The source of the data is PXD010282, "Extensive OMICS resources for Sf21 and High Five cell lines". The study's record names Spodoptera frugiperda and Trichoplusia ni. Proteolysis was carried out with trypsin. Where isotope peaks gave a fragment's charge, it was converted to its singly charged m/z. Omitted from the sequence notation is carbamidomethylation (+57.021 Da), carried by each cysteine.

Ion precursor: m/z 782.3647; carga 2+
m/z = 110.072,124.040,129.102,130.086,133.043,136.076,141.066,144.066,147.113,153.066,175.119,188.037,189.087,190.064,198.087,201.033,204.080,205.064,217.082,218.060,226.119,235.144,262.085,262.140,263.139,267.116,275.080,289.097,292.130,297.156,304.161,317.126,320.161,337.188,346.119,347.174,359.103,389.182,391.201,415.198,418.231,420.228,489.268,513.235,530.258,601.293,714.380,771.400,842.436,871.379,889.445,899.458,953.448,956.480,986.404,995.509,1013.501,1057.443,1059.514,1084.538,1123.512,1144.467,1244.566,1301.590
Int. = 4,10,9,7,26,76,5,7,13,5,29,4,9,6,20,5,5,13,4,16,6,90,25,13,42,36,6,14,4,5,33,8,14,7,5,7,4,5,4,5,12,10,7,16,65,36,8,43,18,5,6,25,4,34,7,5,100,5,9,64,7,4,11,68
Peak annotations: 175.119 -> y1 +R, 304.161 -> y2 +E, 530.258 -> y4 +PE, 601.293 -> y5 +A, 714.380 -> y6 +L, 771.400 -> y7 +G, 842.436 -> y8 +A, 899.458 -> y9 +G, 956.480 -> y10 +G, 1013.501 -> y11 +G, 1084.538 -> y12 +A, 1244.566 -> y13 +C, 1301.590 -> y14 +G, 263.139 -> b2 +YV, 320.161 -> b3 +G, 415.198 -> y3-H2O, 513.235 -> y4-NH3, 235.144 -> a2, 190.064 -> int(GC-CO), 218.060 -> int(GC), 289.097 -> int(GCA), 317.126 -> int(VGC), 346.119 -> int(GCAG), 133.043 -> imm. C(cam), 136.076 -> imm. Y
ID: YVGCAGGGAGLAPEER
Estimated confidence: very high, 99%
Not ruled out: n/a
Modified residues: only the fixed ones | Theoretical neutral mass: 1562.7147 Da | Cleavages seen: 13 of 15 | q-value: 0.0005 | Neutral mass: 1562.715 Da | Order not shown by the fragments: Y1-V2, P13-E14